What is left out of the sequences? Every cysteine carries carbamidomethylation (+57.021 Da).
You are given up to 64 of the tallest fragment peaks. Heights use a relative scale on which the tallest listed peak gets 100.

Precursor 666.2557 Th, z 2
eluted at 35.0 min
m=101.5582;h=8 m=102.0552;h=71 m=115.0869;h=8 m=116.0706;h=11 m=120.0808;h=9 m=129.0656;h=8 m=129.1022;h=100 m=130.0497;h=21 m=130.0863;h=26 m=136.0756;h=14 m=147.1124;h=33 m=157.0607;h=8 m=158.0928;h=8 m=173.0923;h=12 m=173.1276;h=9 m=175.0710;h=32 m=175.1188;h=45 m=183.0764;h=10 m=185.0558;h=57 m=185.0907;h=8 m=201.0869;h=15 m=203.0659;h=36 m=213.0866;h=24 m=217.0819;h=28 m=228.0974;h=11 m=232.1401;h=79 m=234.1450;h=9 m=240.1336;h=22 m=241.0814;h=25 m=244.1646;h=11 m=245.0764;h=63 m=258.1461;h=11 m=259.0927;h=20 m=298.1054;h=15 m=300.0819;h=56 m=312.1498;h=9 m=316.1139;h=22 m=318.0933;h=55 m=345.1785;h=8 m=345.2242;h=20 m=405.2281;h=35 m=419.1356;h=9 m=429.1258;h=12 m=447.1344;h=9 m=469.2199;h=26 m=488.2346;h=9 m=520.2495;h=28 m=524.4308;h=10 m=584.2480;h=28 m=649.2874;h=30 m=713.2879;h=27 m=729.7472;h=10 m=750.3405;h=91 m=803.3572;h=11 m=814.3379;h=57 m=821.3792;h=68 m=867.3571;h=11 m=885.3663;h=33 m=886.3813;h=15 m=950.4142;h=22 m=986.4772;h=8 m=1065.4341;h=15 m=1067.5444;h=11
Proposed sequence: DSDEATEDFM(+15.99)R
How sure: almost certain, 99%
Next best: none in contention
Modified residues: oxidation on M10
Molecular formula: C52H78N14O25S
Calculated mass: 1330.4983 Da
Explained intensity: 52%
Neutral mass: 1330.497 Da
Stretches of unproven order: D1-S2, F9-M10
Marked peaks: 102.0552 -> imm E; 120.0808 -> imm F; 158.0928 -> y(1)-NH3+; 175.0710 -> a(2)+; 175.1188 -> y(1)+; 185.0558 -> b(2)-H2O+; 203.0659 -> b(2)+; 300.0819 -> b(3)-H2O+; 316.1139 -> int(DEA); 318.0933 -> b(3)+; 429.1258 -> b(4)-H2O+; 447.1344 -> b(4)+; 469.2199 -> y(3)+; 520.2495 -> y(4)-CH4SO+; 584.2480 -> y(4)+; 649.2874 -> y(5)-CH4SO+; 713.2879 -> y(5)+; 750.3405 -> y(6)-CH4SO+; 814.3379 -> y(6)+; 821.3792 -> y(7)-CH4SO+; 867.3571 -> y(7)-H2O+; 885.3663 -> y(7)+; 950.4142 -> y(8)-CH4SO+

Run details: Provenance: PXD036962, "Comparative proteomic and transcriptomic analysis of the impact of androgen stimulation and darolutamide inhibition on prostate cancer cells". Taxonomy: Homo sapiens. Androgen-sensitive VCaP prostate cancer cells were stimulated with the synthetic androgen R1881 and treated with the AR antagonist darolutamide, and profiled by label-free proteomics at two time points. The study compares protein responses with transcript responses to androgen stimulation and AR inhibition. Recorded for this sample: strain: VCaP; material: prostate cancer cell line. Proteolysis: trypsin. The fragmentation method was HCD, and the measurements were made on Q Exactive Plus.